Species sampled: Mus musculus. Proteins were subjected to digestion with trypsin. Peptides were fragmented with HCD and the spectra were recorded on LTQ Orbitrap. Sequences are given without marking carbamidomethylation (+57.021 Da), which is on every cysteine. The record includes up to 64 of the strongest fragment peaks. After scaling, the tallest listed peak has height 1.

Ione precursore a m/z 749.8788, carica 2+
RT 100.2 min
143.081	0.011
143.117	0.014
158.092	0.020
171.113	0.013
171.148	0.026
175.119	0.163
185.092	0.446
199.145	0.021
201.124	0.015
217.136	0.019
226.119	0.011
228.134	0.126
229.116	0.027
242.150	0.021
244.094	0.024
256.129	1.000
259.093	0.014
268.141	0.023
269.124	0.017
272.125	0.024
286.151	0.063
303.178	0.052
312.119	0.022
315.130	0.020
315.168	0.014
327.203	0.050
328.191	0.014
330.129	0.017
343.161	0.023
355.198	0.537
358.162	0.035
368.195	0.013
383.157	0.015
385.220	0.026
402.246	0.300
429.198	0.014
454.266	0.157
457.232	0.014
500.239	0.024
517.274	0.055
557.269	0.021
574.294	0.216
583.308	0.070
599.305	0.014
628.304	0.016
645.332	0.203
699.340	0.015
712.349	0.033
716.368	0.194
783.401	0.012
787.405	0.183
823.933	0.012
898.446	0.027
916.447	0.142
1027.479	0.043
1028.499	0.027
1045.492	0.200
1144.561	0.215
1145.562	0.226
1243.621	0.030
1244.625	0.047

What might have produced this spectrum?
[Acetyl]-AAAVVEEAAAGDVQR, high

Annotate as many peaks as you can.
m/z 143.081: int AA
m/z 143.117: int AV-CO
m/z 158.092: y1-NH3
m/z 171.113: int AV
m/z 171.148: int VV-CO
m/z 175.119: y1
m/z 185.092: b2
m/z 199.145: int VV
m/z 201.124: int VE-CO
m/z 228.134: a3
m/z 229.116: int VE
m/z 242.150: int AAV
m/z 244.094: int AGD
m/z 256.129: b3
m/z 259.093: int EE
m/z 272.125: int EAA
m/z 286.151: y2-NH3
m/z 303.178: y2
m/z 312.119: int EEA-H2O
m/z 315.130: int AAGD
m/z 327.203: a4
m/z 330.129: int EEA
m/z 343.161: int DVQ
m/z 355.198: b4
m/z 358.162: int VEE
m/z 385.220: y3-NH3
m/z 402.246: y3
m/z 429.198: int VEEA
m/z 454.266: b5
m/z 457.232: int VVEE
m/z 517.274: y4
m/z 557.269: y5-NH3
m/z 574.294: y5
m/z 583.308: b6
m/z 628.304: y6-NH3
m/z 645.332: y6
m/z 699.340: y7-NH3
m/z 712.349: b7
m/z 716.368: y7
m/z 787.405: y8
m/z 898.446: y9-H2O
m/z 916.447: y9
m/z 1027.479: y10-H2O
m/z 1045.492: y10
m/z 1144.561: y11
m/z 1145.562: y11 iso1
m/z 1243.621: y12

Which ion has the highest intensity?
mz=256.129; ion=b3; description=the first 3 residues (AAA), charge 1+